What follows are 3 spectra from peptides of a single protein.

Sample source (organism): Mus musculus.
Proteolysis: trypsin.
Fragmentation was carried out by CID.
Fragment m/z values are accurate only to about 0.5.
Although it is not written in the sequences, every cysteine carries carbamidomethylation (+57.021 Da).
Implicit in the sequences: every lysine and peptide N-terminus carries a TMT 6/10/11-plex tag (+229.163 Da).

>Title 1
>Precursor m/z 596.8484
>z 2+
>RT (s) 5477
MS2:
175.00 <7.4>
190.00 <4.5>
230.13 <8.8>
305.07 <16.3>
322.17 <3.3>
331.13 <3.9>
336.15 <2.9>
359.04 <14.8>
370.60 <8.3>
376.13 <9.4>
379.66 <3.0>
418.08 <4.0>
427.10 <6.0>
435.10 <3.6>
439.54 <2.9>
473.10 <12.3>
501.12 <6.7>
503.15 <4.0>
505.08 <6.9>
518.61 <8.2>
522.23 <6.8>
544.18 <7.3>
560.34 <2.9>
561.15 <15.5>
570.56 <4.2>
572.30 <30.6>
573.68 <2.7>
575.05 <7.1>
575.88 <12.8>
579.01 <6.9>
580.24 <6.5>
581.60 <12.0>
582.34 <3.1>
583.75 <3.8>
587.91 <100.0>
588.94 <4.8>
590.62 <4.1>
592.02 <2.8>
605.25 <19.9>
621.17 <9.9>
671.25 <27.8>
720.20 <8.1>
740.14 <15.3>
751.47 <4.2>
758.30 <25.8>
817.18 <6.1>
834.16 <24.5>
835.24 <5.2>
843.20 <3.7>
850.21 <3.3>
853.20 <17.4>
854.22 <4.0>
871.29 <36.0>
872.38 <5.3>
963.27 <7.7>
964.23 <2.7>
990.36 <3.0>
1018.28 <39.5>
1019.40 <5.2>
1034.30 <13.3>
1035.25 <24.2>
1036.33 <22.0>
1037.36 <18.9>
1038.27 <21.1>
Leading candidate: ENVVSLFR - 0.99
Peaks accounted for: 175.00 y1; 305.07 y2-NH3; 322.17 y2; 331.13 a1; 359.04 b1; 435.10 y3; 473.10 b2; 505.08 y4-NH3; 522.23 y4; 544.18 a3; 572.30 b3; 587.91 parent-H2O(2+); 621.17 y5; 671.25 b4; 720.20 y6; 758.30 b5; 871.29 b6; 872.38 b6 isotope; 1018.28 b7; 1019.40 b7 isotope

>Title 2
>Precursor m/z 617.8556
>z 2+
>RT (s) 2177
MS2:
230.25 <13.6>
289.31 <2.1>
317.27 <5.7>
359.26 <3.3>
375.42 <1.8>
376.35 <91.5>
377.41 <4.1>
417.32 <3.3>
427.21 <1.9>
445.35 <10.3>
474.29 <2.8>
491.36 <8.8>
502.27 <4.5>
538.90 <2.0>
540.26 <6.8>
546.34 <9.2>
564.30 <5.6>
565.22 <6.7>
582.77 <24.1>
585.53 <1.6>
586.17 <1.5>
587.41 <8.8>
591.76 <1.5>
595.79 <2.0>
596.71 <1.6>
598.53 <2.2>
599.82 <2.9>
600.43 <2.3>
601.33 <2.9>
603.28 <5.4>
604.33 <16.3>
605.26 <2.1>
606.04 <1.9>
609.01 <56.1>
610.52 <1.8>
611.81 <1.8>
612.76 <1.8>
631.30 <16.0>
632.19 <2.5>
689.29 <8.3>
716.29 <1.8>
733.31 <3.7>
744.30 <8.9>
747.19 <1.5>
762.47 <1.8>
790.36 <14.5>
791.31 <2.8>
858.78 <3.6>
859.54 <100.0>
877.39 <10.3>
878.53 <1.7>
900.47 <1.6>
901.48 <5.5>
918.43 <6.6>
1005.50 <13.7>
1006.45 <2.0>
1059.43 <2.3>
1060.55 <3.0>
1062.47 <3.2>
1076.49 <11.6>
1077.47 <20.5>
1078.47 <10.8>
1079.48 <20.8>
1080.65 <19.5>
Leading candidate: SQGEIDK - 0.99
Peaks accounted for: 289.31 a1; 317.27 b1; 359.26 y1-NH3; 376.35 y1; 377.41 y1 isotope; 417.32 a2; 445.35 b2; 491.36 y2; 502.27 b3; 587.41 y3-NH3; 603.28 a4; 604.33 y3; 605.26 y3 isotope; 609.01 parent-H2O(2+); 631.30 b4; 632.19 b4 isotope; 733.31 y4; 744.30 b5; 790.36 y5; 791.31 y5 isotope; 859.54 b6; 901.48 y6-NH3; 918.43 y6

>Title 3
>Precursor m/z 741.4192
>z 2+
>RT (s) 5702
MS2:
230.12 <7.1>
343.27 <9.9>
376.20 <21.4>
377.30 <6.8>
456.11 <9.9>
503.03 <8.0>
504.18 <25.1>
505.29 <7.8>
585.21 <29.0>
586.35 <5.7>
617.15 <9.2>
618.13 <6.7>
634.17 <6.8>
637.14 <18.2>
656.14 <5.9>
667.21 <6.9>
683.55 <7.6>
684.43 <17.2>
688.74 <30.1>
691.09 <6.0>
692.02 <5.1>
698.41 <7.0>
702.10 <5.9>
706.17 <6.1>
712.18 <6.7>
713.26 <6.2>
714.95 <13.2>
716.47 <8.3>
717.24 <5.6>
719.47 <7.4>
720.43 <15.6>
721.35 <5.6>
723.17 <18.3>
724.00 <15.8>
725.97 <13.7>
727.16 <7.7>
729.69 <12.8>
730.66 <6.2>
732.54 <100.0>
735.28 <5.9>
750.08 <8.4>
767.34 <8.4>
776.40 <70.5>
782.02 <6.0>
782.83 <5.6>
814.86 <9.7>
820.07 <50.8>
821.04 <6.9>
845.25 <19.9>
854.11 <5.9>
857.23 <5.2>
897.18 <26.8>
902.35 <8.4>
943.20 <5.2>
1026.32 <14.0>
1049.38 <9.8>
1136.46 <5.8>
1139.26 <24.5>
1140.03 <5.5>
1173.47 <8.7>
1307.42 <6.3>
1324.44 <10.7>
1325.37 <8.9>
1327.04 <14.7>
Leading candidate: LLEFIGFSGNR - 0.99
Peaks accounted for: 343.27 b1; 456.11 b2; 585.21 b3; 586.35 b3 isotope; 637.14 y6; 732.54 parent-H2O(2+); 750.08 y7; 845.25 b5; 897.18 y8; 902.35 b6; 1026.32 y9; 1049.38 b7; 1136.46 b8; 1139.26 y10; 1307.42 b10

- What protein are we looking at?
  Tetratricopeptide repeat protein 39B (Ttc39b, Q8BYY4).

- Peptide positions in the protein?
  LLEFIGFSGNR (257-267), ENVVSLFR (424-431), SQGEIDK (573-579).

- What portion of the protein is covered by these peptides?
  26 of 617 residues; coverage 4%.